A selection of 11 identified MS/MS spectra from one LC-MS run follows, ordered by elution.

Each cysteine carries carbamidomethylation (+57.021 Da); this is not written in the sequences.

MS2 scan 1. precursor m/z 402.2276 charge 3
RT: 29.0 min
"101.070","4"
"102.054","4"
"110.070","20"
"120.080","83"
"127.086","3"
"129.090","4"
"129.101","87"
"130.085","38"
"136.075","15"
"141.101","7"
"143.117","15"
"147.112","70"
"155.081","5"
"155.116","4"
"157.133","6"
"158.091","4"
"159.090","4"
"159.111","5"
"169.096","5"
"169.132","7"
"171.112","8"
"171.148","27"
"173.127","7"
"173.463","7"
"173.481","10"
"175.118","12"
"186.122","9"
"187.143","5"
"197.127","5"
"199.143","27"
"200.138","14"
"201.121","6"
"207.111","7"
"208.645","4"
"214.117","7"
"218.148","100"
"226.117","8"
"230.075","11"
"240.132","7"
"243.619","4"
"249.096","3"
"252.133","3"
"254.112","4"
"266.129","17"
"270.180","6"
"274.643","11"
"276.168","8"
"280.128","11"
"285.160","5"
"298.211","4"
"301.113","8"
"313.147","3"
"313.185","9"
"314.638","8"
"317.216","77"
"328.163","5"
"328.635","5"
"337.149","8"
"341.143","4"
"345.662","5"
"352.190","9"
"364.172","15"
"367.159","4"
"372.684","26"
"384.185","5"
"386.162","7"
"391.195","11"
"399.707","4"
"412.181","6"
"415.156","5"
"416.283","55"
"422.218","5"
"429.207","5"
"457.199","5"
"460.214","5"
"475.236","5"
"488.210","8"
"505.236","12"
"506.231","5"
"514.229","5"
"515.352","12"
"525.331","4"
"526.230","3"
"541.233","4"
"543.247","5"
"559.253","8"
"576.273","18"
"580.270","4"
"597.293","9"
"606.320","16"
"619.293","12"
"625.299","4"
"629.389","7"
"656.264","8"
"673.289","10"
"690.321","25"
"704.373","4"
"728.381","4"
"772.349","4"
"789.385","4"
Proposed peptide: FKDNANVVVAK, confident, 99%
Mass error: -0.2 ppm
Bond coverage: 9 of 10
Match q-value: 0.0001
Neutral mass: 1203.661 Da
Identified fragments: imm. F at 120.080, y1-H2O at 129.101, y1-NH3 at 130.085, internal-VA-CO at 143.117, y1 at 147.112, y3(2+) at 159.111, internal-VA at 171.112, internal-VV-CO at 171.148, internal-NV-CO at 186.122, internal-VV at 199.143, y2-H2O at 200.138, y2-NH3 at 201.121, y4(2+) at 208.645, internal-NV at 214.117, y2 at 218.148, internal-DN at 230.075, internal-VVA at 270.180, b2 at 276.168, b5-NH3(2+) at 280.128, internal-VVV at 298.211, internal-DNA at 301.113, internal-NVV at 313.185, y3 at 317.216, b6-NH3(2+) at 337.149, b6(2+) at 345.662, b3 at 391.195, internal-DNAN at 415.156, y4 at 416.283, internal-KDNA at 429.207, b4-NH3 at 488.210, b4 at 505.236, y5 at 515.352, b5-NH3 at 559.253, b5 at 576.273, y6 at 629.389, b6-NH3 at 673.289, b6 at 690.321, b7-NH3 at 772.349, b7 at 789.385

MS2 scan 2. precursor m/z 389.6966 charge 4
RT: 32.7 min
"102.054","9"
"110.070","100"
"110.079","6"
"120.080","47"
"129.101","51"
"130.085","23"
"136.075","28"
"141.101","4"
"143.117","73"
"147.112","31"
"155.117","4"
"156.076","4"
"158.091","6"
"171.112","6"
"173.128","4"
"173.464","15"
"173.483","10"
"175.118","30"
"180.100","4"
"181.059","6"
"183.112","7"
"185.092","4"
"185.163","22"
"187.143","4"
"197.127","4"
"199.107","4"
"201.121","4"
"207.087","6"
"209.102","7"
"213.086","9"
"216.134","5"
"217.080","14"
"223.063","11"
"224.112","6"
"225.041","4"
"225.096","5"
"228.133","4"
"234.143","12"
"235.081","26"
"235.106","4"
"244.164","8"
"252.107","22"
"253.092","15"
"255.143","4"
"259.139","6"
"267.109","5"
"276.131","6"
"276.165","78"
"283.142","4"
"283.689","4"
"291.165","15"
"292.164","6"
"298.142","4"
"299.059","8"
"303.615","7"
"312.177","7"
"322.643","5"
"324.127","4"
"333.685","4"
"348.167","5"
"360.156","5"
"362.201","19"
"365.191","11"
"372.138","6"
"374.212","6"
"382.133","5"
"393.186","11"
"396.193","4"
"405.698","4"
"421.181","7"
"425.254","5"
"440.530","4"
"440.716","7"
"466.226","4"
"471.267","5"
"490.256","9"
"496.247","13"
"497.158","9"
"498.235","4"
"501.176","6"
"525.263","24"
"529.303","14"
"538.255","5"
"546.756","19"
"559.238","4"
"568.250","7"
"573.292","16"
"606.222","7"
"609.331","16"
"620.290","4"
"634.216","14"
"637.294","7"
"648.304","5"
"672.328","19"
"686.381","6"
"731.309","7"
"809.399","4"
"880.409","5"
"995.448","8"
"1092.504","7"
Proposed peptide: VINHPDAHFYAGSK, confident, 99%
Mass error: -0.4 ppm
Bond coverage: 9 of 13
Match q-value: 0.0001
Neutral mass: 1554.757 Da
Identified fragments: imm. H at 110.070, imm. F at 120.080, y1-H2O at 129.101, y1-NH3 at 130.085, imm. Y at 136.075, y1 at 147.112, a2 at 185.163, y2-H2O at 216.134, y2 at 234.143, y3 at 291.165, internal-DAH at 324.127, y4 at 362.201, internal-INH at 365.191, y7-H2O(2+) at 396.193, internal-HPDA at 421.181, y8(2+) at 440.716, y5 at 525.263, y10(2+) at 546.756, internal-PDAHF at 568.250, y6 at 672.328, internal-PDAHFY at 731.309, y9 at 995.448, y10 at 1092.504

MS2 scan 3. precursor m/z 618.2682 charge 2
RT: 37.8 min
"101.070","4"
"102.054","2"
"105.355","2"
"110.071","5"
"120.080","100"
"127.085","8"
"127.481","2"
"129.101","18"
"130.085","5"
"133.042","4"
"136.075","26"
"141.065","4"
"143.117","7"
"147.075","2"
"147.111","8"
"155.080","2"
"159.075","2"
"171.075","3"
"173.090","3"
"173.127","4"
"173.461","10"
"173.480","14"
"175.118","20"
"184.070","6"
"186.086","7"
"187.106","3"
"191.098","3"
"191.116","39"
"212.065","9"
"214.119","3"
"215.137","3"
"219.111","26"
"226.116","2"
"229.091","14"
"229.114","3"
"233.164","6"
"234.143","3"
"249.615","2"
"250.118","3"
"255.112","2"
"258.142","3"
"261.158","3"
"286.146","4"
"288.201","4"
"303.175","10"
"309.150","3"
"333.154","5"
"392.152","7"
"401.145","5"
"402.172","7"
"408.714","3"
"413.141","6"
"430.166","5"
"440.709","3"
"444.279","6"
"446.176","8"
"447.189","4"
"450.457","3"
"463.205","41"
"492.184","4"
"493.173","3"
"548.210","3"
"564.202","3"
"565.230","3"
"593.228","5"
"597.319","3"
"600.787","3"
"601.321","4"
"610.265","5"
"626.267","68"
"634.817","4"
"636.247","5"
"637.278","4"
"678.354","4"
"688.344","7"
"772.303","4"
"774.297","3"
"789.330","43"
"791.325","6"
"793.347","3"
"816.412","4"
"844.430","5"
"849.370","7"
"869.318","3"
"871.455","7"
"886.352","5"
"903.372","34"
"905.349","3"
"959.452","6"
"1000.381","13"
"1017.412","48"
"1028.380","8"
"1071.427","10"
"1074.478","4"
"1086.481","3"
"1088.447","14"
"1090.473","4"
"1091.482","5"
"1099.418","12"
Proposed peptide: FANNYYCQR, confident, 99%
Mass error: +2.3 ppm
Bond coverage: 8 of 8
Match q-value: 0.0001
Neutral mass: 1234.522 Da
Identified fragments: imm. Q at 101.070, imm. F at 120.080, imm. C(cam) at 133.042, imm. Y at 136.075, y1 at 175.118, internal-AN at 186.086, a2 at 191.116, b2 at 219.111, internal-NN at 229.091, y2-NH3 at 286.146, y2 at 303.175, b3 at 333.154, internal-NNY at 392.152, b4-NH3 at 430.166, y3-NH3 at 446.176, y3 at 463.205, b5-NH3 at 593.228, y4 at 626.267, y5-NH3 at 772.303, y5 at 789.330, y6-NH3 at 886.352, y6 at 903.372, y7-NH3 at 1000.381, y7 at 1017.412, y8-NH3 at 1071.427, y8 at 1088.447

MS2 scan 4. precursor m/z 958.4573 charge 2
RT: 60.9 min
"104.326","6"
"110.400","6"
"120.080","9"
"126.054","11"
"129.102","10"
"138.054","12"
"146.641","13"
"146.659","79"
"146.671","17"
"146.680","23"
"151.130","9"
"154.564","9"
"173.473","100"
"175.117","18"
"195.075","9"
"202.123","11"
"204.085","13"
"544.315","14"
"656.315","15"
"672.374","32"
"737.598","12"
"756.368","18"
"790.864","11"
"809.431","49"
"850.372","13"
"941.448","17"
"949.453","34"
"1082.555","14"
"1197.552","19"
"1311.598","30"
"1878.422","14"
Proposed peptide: EAGFSLNDCIHQNLAAR, probable, 90%
Mass error: -0.3 ppm
Bond coverage: 7 of 16
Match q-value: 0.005
From protein: Calpain-2 catalytic subunit-like protein (ROHU_009303, A0A498MZM9)
Neutral mass: 1914.900 Da
Identified fragments: imm. F at 120.080, y1 at 175.117, y5 at 544.315, y11(2+) at 656.315, y6 at 672.374, y13(2+) at 756.368, y7 at 809.431, parent-H2O(2+) at 949.453, y9 at 1082.555, y11 at 1311.598

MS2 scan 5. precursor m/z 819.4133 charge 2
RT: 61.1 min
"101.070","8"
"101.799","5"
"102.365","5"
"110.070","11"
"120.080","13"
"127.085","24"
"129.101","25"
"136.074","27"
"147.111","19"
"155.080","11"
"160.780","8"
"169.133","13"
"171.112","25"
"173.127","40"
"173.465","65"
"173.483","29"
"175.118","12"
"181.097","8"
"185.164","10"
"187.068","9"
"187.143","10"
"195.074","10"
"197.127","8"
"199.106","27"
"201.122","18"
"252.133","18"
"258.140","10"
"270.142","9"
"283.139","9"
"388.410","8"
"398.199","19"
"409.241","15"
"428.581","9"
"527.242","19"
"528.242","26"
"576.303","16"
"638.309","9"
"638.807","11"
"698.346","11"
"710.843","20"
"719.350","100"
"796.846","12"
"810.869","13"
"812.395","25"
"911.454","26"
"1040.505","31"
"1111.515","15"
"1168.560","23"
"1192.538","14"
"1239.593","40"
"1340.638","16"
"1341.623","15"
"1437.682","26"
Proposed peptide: SIPTAQEVNSMAYVK, confident, 99%
Mass error: -0.6 ppm
Bond coverage: 10 of 14
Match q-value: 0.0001
Neutral mass: 1636.812 Da
Identified fragments: imm. Q at 101.070, y1-H2O at 129.101, imm. Y at 136.074, y1 at 147.111, internal-PT-CO at 171.112, a2 at 173.127, internal-PT-H2O at 181.097, internal-PT at 199.106, b2 at 201.122, internal-PTA-H2O at 252.133, internal-PTA at 270.142, internal-PTAQ at 398.199, y3 at 409.241, internal-PTAQE at 527.242, y6 at 698.346, y13-NH3(2+) at 710.843, y13(2+) at 719.350, y7 at 812.395, y8 at 911.454, y9 at 1040.505, y10 at 1168.560, y11 at 1239.593, y12 at 1340.638, y13 at 1437.682

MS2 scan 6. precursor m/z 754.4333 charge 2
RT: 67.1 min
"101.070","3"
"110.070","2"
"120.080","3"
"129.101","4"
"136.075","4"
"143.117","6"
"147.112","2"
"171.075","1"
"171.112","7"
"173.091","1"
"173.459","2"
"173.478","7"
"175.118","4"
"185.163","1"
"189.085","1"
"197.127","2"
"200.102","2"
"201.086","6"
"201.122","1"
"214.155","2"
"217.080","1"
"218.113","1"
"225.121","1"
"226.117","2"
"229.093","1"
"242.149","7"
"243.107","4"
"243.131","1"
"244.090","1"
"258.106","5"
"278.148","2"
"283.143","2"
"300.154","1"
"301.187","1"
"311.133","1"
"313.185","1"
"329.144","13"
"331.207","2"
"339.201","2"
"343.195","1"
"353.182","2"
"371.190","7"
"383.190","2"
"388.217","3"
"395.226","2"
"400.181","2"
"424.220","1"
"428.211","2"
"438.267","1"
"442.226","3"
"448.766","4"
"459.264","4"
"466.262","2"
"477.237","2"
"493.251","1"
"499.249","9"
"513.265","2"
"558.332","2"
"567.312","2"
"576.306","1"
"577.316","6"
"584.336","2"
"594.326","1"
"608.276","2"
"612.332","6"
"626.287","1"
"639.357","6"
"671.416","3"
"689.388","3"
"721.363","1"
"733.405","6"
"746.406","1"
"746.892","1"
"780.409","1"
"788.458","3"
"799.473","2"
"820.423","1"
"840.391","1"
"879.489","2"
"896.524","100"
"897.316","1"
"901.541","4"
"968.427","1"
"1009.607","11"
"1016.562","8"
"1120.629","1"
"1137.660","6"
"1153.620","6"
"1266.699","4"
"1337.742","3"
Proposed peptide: AVAEQIPQLVQGVR, confident, 99%
Mass error: +0.1 ppm
Bond coverage: 11 of 13
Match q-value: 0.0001
From protein: Talin-1 isoform X1 (ROHU_010429, A0A498LW71)
Neutral mass: 1506.852 Da
Identified fragments: imm. Q at 101.070, a2 at 143.117, b2 at 171.112, internal-AE-CO at 173.091, y1 at 175.118, internal-AE at 201.086, a3 at 214.155, internal-PQ at 226.117, b3 at 242.149, internal-EQ at 258.106, internal-VAE at 300.154, internal-AEQ-H2O at 311.133, internal-AEQ at 329.144, y3 at 331.207, internal-QIP at 339.201, a4 at 343.195, b4-H2O at 353.182, b4 at 371.190, internal-VAEQ at 428.211, internal-PQLV at 438.267, internal-AEQI at 442.226, y8(2+) at 448.766, y4 at 459.264, b5 at 499.249, y5 at 558.332, a6 at 584.336, b6-H2O at 594.326, b6 at 612.332, y6 at 671.416, y7 at 799.473, y8 at 896.524, y9 at 1009.607, y10-NH3 at 1120.629, y10 at 1137.660, y11 at 1266.699, y12 at 1337.742

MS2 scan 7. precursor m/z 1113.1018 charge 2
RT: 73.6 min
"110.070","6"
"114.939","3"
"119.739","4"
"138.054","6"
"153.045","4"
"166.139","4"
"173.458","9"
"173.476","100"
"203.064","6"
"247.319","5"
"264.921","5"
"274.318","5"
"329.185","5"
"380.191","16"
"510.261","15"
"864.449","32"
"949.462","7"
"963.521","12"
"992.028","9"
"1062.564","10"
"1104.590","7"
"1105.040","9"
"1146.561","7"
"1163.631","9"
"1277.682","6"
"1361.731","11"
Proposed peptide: ELHLDNNILTVVPSGLPEHK, probable, 90%
Mass error: +1.7 ppm
Bond coverage: 7 of 19
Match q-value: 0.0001
Neutral mass: 2224.189 Da
Identified fragments: imm. H at 110.070, b3 at 380.191, y4 at 510.261, y8 at 864.449, b8 at 949.462, y9 at 963.521, y18(2+) at 992.028, b9 at 1062.564, parent-NH3(2+) at 1104.590, b10-NH3 at 1146.561, y11 at 1163.631, b12 at 1361.731

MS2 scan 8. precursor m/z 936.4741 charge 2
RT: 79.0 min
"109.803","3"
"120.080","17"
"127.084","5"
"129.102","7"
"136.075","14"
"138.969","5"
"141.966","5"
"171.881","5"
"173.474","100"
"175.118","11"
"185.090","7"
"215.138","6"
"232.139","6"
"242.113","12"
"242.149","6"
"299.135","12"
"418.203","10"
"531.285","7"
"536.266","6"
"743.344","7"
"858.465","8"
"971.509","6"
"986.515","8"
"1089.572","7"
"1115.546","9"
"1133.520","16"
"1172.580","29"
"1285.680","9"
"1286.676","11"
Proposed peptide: ESLEQLGEQVEVINER, probable, 90%
Mass error: +3.4 ppm
Bond coverage: 8 of 15
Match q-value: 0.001
Neutral mass: 1870.934 Da
Identified fragments: y1 at 175.118, y3 at 418.203, y4 at 531.285, y7 at 858.465, y8 at 986.515, y9 at 1115.546, y10 at 1172.580, y11 at 1285.680, y11 iso1 at 1286.676

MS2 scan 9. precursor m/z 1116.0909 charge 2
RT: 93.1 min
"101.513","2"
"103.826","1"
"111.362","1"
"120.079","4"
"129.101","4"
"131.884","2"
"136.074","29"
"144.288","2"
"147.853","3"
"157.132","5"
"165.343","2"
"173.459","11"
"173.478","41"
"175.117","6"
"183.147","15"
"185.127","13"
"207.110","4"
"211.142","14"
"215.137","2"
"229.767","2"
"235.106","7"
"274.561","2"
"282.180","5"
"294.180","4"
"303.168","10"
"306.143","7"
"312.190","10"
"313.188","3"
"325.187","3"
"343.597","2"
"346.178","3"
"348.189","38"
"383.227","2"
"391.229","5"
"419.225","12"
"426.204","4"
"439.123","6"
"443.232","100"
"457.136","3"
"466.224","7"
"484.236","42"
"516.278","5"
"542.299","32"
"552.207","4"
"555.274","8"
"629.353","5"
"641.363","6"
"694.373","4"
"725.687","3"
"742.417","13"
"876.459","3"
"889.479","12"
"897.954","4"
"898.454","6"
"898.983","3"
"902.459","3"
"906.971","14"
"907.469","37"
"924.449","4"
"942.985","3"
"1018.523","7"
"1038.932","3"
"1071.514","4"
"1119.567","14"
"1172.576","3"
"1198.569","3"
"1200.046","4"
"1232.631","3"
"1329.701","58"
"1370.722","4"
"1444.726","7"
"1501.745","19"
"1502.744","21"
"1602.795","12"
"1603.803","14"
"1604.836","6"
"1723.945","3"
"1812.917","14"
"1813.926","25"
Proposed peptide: IAYAPLTGDPITEFTVVPGNR, confident, 99%
Mass error: +1.7 ppm
Bond coverage: 17 of 20
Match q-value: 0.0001
Neutral mass: 2230.167 Da
Identified fragments: imm. F at 120.079, imm. Y at 136.074, a2 at 157.132, y1 at 175.117, internal-PL-CO at 183.147, b2 at 185.127, internal-AY-CO at 207.110, internal-PL at 211.142, internal-LT at 215.137, internal-AY at 235.106, internal-APL at 282.180, internal-PLT-H2O at 294.180, internal-AYA at 306.143, internal-PLT at 312.190, y3 at 346.178, b3 at 348.189, internal-APLT at 383.227, a4 at 391.229, b4 at 419.225, y4-NH3 at 426.204, y4 at 443.232, internal-PLTGD at 484.236, b5 at 516.278, y5 at 542.299, b6 at 629.353, y6 at 641.363, y7 at 742.417, y8 at 889.479, y17-H2O(2+) at 897.954, y17-NH3(2+) at 898.454, b9 at 902.459, y17(2+) at 906.971, y9 at 1018.523, y10 at 1119.567, y12 at 1329.701, y13 at 1444.726, y14 at 1501.745, y14 iso1 at 1502.744, y15 at 1602.795, y15 iso1 at 1603.803, y17 at 1812.917, y17 iso1 at 1813.926

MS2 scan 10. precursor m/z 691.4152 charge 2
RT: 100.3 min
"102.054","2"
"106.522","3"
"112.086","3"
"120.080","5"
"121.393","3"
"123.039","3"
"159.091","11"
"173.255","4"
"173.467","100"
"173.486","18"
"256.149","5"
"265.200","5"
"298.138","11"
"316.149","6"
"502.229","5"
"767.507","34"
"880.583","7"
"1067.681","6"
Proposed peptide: DSIWLPVLVIAR, probable, 90%
Mass error: +2.1 ppm
Bond coverage: 3 of 11
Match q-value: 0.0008
Neutral mass: 1380.816 Da
Identified fragments: imm. R-NH3 at 112.086, imm. W at 159.091, b3-H2O at 298.138, b3 at 316.149, b4 at 502.229, y7 at 767.507, y8 at 880.583

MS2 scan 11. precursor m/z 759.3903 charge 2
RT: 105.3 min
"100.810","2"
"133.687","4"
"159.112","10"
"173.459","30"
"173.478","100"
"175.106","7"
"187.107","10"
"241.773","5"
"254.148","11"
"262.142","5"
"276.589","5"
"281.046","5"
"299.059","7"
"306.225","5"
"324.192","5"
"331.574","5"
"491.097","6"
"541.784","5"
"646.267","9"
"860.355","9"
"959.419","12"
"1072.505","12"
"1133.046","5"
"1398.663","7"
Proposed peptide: STDENVVDVILASVG, probable, 90%
Mass error: +2.6 ppm
Bond coverage: 6 of 14
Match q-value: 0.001
From protein: Coatomer subunit gamma (ROHU_036982, A0A498M9V6)
Neutral mass: 1516.766 Da
Identified fragments: y2 at 175.106, y3 at 262.142, b6 at 646.267, b8 at 860.355, b9 at 959.419, b10 at 1072.505

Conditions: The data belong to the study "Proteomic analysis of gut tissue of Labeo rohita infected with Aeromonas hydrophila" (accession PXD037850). Biological source: Labeo rohita. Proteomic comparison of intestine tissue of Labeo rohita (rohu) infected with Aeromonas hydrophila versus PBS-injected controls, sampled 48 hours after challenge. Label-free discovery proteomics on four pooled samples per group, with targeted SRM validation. The sample: material: intestine tissue; treatment: vehicle (PBS injection); time: 48 hours post infection. Peptides were generated by digestion with trypsin. Measured on Orbitrap Fusion (HCD).